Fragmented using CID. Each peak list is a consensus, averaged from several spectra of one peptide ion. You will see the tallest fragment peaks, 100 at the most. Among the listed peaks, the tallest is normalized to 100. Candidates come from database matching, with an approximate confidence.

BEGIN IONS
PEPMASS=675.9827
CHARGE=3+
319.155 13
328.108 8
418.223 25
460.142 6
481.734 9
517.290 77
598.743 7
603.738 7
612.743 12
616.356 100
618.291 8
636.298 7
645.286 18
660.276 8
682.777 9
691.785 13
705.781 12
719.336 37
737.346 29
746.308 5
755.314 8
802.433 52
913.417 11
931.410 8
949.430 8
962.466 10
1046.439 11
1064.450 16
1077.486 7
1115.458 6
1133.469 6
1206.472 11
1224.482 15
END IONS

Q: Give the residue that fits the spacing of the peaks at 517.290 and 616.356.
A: Gap of 99.066 observed, consistent with residue mass 99.068 for valine (V).

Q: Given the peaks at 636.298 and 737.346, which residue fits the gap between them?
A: The observed gap, 101.048, agrees with the residue mass of threonine (T), 101.048.

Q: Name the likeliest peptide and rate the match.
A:
- EAALHNTPDDC(+57.02)WVVVDGK, almost certain, 99%

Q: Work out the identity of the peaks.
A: 319.16 -> y3, 328.11 -> int. PDD, 418.22 -> y4, 481.73 -> y8++, 517.29 -> y5, 603.74 -> b11-H2O++, 612.74 -> b11++, 616.36 -> y6, 618.29 -> b6-H2O, 636.30 -> b6, 645.29 -> y11++, 705.78 -> b12++, 719.34 -> b7-H2O, 737.35 -> b7, 746.31 -> b13-H2O++, 755.31 -> b13++, 802.43 -> y7, 913.42 -> y16++, 931.41 -> b9-H2O, 949.43 -> b9, 962.47 -> y8, 1046.44 -> b10-H2O, 1064.45 -> b10, 1077.49 -> y9, 1206.47 -> b11-H2O, 1224.48 -> b11

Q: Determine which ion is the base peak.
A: The signal at m/z 616.356 is annotated y6: the last 6 residues (VVVDGK), charge 1+.

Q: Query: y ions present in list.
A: y3, y4, y5, y6, y7, y8, y9, y11 and y16.

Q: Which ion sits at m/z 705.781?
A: The identity of the m/z 705.781 peak is b12++: the first 12 residues (EAALHNTPDDCW), charge 2+.

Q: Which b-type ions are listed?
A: b6, b7, b9, b10, b11, b12 and b13.